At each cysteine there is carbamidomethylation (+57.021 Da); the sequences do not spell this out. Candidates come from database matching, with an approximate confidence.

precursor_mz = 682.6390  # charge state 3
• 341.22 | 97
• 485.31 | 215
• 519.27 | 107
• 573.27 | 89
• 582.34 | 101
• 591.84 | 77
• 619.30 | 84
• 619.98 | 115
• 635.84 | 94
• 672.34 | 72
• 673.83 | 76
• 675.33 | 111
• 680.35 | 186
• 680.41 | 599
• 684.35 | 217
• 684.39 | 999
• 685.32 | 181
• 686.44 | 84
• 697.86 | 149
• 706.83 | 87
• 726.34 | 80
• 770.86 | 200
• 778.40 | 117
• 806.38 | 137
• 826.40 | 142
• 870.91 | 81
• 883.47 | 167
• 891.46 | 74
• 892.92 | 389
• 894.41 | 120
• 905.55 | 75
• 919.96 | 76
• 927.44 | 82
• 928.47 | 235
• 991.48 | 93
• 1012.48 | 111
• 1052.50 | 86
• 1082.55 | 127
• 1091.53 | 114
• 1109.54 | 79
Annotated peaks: y(15)++ 892.92, y(13)++ 770.86, y(7)+ 826.40, y(8)+ 1012.48, y(5)+ 582.34, y(12)-H2O++ 726.34
Call: M(ox)NPFAEQEAWEDHQIGK - strong
Calculated mass: 2044.8949 Da | Matched intensity: 16% | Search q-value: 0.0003 | Observed mass: 2044.895 Da | Order not fixed by the main ion series: M1-N2, P3-F4, A5-A9, E11-D12, H13-K17

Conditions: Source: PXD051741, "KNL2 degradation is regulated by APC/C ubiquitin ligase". The sample was prepared from Arabidopsis thaliana. Conditions of this sample: extract: IgG bead affinity purification, in-gel tryptic digest. Digestion enzyme: trypsin. Data acquired on maXis.